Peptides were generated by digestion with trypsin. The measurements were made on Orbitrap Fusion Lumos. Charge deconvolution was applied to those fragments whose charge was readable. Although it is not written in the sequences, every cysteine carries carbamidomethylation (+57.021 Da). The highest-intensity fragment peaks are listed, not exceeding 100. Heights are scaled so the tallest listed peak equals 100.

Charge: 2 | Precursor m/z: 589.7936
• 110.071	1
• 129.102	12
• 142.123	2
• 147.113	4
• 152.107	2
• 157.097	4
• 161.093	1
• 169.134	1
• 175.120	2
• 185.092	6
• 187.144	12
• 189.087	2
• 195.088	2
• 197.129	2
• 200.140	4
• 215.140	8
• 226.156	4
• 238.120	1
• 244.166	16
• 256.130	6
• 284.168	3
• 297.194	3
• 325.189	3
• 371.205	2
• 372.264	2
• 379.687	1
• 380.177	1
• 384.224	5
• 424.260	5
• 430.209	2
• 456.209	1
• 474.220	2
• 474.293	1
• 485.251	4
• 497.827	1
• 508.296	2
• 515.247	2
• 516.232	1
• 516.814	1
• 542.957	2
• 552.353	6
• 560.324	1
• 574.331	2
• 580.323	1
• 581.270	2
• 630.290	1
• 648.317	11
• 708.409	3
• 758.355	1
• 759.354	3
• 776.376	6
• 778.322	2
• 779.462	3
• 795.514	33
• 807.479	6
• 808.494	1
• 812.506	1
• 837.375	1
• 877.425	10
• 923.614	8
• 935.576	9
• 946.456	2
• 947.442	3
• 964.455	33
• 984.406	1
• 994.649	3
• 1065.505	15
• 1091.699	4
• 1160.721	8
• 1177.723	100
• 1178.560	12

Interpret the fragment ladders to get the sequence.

The neutral mass calculated from the precursor m/z 589.7936 and charge 2+ is 1177.573 Da.

Stepping through the y ions from the C-terminus, beginning from water plus a proton (19.018):
y1 147.113: +128.095 = K
y2 284.168: +137.055 = H
y3 371.205: +87.037 = S
y4 485.251: +114.046 = N
y5 648.317: +163.066 = Y
y6 776.376: +128.059 = Q
y7 877.425: +101.049 = T
y8 964.455: +87.030 = S
y9 1065.505: +101.050 = T
The gap from the last y ion to the whole peptide (MH+) is 113.07, which corresponds to L/I

Peptide match LTSTQYNSHK; calc. mass 1177.573 Da. Caveat: nothing in these steps tells L from I.

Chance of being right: 99%
Peak annotations: {"immonium H": 110.071, "y1-18": 129.102, "y1": 147.113, "a2": 187.144, "b2-18": 197.129, "b2": 215.140, "y2": 284.168, "y3": 371.205, "y6-18(2+)": 379.687, "y6-17(2+)": 380.177, "y7-18(2+)": 430.209, "y8-17(2+)": 474.220, "y4": 485.251, "y5": 648.317, "y6-18": 758.355, "y6-17": 759.354, "y6": 776.376, "y7": 877.425, "y8-18": 946.456, "y8-17": 947.442, "y8": 964.455, "y9": 1065.505}